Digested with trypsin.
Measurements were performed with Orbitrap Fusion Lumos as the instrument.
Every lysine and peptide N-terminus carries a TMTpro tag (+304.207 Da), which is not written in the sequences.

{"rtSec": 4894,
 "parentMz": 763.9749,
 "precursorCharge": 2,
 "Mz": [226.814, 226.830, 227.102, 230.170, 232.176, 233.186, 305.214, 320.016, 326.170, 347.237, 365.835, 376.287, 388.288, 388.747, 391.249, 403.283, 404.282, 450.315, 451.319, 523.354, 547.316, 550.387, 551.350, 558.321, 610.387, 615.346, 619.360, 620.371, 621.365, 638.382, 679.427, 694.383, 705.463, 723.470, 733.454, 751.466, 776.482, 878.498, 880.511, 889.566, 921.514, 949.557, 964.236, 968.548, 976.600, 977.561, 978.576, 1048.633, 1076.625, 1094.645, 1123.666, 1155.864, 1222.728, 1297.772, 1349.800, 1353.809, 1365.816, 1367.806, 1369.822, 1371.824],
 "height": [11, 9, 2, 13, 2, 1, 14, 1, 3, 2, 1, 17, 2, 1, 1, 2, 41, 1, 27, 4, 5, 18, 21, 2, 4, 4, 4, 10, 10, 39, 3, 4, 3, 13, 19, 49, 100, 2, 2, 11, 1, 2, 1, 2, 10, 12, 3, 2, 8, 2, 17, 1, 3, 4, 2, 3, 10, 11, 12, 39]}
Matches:
1. VFSLPEVK (99%)
Formula: C60[13C]14H121N11[15N]4O18
Monoisotopic mass: 1525.9365 Da
Error: -0.8 ppm
Explained intensity: 71%
Fragment ions:
227.102	PE internal
305.214	tag ion
326.170	PEV internal
376.287	a1
388.747	y4++
404.282	b1
451.319	y1
523.354	a2
550.387	y2
551.350	b2
610.387	a3
620.371	b3-H2O
638.382	b3
679.427	y3
723.470	a4
733.454	b4-H2O
751.466	b4
776.482	y4
889.566	y5
976.600	y6
977.561	b6
1048.633	a7
1076.625	b7
1123.666	y7